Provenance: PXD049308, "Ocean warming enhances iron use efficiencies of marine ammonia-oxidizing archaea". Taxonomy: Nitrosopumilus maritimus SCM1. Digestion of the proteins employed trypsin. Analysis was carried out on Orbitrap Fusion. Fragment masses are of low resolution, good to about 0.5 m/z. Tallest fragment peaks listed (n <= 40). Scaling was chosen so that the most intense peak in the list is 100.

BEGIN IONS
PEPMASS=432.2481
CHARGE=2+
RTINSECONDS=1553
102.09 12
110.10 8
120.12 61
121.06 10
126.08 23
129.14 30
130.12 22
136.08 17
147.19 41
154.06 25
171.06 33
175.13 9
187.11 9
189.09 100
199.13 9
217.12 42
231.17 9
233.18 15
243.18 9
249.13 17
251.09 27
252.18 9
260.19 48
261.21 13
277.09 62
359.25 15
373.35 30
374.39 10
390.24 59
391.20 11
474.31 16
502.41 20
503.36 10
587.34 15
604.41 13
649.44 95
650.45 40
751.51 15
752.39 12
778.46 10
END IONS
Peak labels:
m/z 147.19: y1 +K
m/z 359.25: y3 +IV
m/z 474.31: y4 +D
m/z 261.21: b2 +LF
m/z 390.24: b3 +E
m/z 129.14: y1-H2O
m/z 243.18: b2-H2O
m/z 233.18: a2
m/z 120.12: immonium F
m/z 391.20: b3 M+1
Proposed sequence: LFEDIVK (secure, 98%)
Theoretical neutral mass: 862.4800 Da | Mass error: +1.9 ppm | Explained intensity: 26% | Bonds covered: 4 of 6 | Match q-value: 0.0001 | Species: Nitrosopumilus maritimus | Precursor neutral mass: 862.482 Da | Residues whose order the peaks leave open: L1-F2, I5-V6